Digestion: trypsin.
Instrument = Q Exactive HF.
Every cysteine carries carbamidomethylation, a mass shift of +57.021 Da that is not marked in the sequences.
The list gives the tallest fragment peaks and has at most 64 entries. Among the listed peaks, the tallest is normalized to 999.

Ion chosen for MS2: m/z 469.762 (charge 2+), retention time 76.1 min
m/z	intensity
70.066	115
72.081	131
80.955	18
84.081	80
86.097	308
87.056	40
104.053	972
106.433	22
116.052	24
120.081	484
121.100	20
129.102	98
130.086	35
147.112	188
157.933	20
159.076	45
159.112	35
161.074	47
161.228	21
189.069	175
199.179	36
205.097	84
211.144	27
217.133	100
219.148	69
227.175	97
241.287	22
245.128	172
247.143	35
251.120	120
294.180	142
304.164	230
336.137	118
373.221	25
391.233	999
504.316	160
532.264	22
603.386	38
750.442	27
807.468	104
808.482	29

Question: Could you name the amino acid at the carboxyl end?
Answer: It is lysine (K).

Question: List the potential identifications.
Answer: MGFVIPFK (0.99)

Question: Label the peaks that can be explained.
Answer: y1 147.11; y2 294.18; y3 391.23; y4 504.32; y5 603.39; y7 807.47; b2 189.07; b3 336.14; y1-H2O 129.10; y1-NH3 130.09; y3-H2O 373.22; a2 161.07; internal GF 205.10; internal IP 211.14; internal PF-CO 217.13; internal FV-CO 219.15; internal PF 245.13; internal FV 247.14; internal GFV 304.16; imm P 70.07; imm V 72.08; imm K-NH3 84.08; imm L/I 86.10; imm M 104.05; imm F 120.08

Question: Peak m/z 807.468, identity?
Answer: At m/z 807.468: y7, corresponding to the last 7 residues (GFVIPFK), charge 1+.